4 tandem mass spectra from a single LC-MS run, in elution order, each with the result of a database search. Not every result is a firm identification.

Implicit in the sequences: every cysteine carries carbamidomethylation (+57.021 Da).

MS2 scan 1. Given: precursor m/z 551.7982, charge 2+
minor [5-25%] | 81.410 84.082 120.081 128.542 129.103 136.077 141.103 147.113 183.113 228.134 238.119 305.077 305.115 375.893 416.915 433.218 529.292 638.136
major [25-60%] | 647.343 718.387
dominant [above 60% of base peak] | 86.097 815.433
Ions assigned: no ion series assigned
Best match: not identified

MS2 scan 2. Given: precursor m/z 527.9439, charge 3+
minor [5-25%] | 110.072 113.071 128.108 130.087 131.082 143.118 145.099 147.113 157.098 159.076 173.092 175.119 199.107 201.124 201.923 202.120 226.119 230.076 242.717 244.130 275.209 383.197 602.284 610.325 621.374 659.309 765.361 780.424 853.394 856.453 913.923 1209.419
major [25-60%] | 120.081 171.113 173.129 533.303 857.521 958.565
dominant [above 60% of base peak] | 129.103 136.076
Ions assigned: no ion series assigned
Best match: no peptide assigned

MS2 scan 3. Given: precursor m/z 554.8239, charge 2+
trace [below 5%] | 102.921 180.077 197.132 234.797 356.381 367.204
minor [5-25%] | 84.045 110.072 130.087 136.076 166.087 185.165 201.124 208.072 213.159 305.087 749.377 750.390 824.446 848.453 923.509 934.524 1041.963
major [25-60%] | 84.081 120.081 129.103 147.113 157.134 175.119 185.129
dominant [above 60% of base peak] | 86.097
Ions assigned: no ion series assigned
Best match: unidentified

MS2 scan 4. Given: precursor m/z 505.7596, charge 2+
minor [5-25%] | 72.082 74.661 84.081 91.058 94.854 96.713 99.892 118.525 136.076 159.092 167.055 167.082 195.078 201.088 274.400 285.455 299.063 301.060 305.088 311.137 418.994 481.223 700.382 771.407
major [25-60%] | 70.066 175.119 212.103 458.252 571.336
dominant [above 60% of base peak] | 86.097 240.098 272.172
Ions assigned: no ion series assigned
Best match: no reliable match

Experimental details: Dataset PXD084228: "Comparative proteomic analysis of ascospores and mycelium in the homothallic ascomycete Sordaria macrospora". Sample: Sordaria macrospora. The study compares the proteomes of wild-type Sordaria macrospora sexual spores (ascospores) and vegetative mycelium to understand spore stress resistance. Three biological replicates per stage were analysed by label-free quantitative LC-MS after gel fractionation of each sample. Experimental condition: genotype: wild type; medium: SWG medium. The peptides come from proteins digested with trypsin. The instrument in this experiment was Q Exactive HF; ions were fragmented by HCD.